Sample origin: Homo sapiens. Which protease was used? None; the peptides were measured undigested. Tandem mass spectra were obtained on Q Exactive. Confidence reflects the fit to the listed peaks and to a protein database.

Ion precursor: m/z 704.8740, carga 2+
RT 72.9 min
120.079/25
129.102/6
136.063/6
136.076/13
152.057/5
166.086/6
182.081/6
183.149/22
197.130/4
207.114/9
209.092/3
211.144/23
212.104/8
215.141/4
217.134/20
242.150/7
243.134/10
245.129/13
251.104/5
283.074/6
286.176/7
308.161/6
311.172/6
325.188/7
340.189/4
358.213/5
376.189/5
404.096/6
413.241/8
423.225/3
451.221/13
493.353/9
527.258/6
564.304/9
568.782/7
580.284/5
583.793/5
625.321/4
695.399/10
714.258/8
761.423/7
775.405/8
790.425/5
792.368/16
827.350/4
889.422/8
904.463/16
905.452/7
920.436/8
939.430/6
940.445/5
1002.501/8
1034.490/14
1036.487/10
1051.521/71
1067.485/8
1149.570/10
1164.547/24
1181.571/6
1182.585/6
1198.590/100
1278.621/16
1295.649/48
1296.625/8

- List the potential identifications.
  LPFFERPDFQL
Chance of being right: 99%

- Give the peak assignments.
  - y9, 1198.59
- y8, 1051.52
- y10, 1295.65
- immonium F, 120.08
- b2, 211.14
- a2, 183.15
- PF-CO internal, 217.13
- y7, 904.46
- y10-NH3, 1278.62
- y8-NH3, 1034.49
- PF internal, 245.13
- y2-NH3, 243.13
- b9, 1149.57
- y6, 775.41
- b8, 1002.50
- y2-H2O, 242.15
- y9-NH3 M+1, 1182.59
- y9-NH3, 1181.57
- FFER internal, 580.28
- b6, 790.43
- b3, 358.21

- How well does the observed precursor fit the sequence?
  The theoretical m/z is 704.8666, which gives an error of +10.5 ppm.

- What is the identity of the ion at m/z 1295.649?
  The ion y10 accounts for m/z 1295.649: the last 10 residues (PFFERPDFQL), charge 1+.

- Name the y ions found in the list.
  y6, y7, y8, y9 and y10.

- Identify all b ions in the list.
  b2, b3, b6, b8 and b9.